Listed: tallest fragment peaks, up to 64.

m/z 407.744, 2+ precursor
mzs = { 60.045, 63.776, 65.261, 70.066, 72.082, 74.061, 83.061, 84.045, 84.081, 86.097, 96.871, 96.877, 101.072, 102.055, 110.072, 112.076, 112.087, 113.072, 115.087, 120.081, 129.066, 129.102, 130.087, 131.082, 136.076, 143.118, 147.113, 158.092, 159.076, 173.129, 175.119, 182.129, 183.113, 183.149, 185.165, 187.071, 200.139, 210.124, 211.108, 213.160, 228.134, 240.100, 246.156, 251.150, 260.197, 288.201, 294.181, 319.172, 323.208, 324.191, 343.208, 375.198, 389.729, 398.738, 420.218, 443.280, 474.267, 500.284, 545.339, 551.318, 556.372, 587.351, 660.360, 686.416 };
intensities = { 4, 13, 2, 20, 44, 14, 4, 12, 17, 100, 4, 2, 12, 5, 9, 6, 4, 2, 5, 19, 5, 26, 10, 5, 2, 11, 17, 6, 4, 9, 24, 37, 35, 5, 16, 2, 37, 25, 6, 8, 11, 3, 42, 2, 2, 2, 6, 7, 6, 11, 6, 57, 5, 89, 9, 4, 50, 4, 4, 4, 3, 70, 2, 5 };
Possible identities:
1. QVLVEAR | confident
Explained intensity: 66%
Measured neutral mass: 813.473 Da
Order not fixed by the main ion series: none
Identified fragments:
m/z 72.082: imm V
m/z 84.045: imm E-H2O
m/z 86.097: imm L/I
m/z 101.072: a1+
m/z 102.055: imm E
m/z 112.087: imm R-NH3
m/z 158.092: y1-NH3+
m/z 175.119: y1+
m/z 185.165: int. VL-CO
m/z 200.139: a2+
m/z 210.124: b2-H2O+
m/z 211.108: b2-NH3+
m/z 213.160: int. VL
m/z 228.134: b2+
m/z 246.156: y2+
m/z 294.181: y5++
m/z 323.208: b3-H2O+
m/z 324.191: b3-NH3+
m/z 375.198: y3+
m/z 398.738: parent-H2O++
m/z 474.267: y4+
m/z 551.318: b5-H2O+
m/z 587.351: y5+
m/z 686.416: y6+

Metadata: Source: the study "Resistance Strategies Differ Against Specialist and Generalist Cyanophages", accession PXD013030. Recorded for this sample: organism: Synechococcus; treatment: cyanophage infection. Peptides were produced with trypsin as the protease. Instrument: Q Exactive; fragmentation: HCD.